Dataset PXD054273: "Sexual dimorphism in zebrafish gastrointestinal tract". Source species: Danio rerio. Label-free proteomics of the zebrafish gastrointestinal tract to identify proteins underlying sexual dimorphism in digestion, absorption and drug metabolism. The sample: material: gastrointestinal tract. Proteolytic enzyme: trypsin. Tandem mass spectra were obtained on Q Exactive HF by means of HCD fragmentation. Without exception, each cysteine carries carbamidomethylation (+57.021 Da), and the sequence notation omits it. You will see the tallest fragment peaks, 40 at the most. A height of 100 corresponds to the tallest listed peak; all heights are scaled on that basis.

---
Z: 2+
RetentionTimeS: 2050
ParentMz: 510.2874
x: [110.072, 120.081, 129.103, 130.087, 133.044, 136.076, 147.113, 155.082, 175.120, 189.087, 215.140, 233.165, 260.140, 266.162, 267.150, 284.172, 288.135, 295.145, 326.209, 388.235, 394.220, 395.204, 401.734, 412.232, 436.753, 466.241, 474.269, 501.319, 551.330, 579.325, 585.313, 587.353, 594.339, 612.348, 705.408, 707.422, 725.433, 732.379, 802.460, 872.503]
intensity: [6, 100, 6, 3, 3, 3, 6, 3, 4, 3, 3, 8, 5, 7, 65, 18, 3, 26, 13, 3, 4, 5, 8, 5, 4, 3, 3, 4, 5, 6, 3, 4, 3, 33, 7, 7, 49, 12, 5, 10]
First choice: FFLTVQHK (0.99)
Formula: C50H74N12O11; Calculated mass: 1018.5600 Da; Precursor mass error: +0.2 ppm; Bond coverage: 6 of 7; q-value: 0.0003; Precursor neutral mass: 1018.560 Da
Assignments: imm(H) at 110.072, imm(F) at 120.081, y1-H2O at 129.103, y1-NH3 at 130.087, y1 at 147.113, int(LT) at 215.140, y2-H2O at 266.162, a2 at 267.150, y2 at 284.172, b2 at 295.145, y3-H2O at 394.220, y3-NH3 at 395.204, y3 at 412.232, y7++ at 436.753, int(TVQH) at 466.241, y5-H2O at 594.339, y5 at 612.348, y6-H2O at 707.422, y6 at 725.433, y7 at 872.503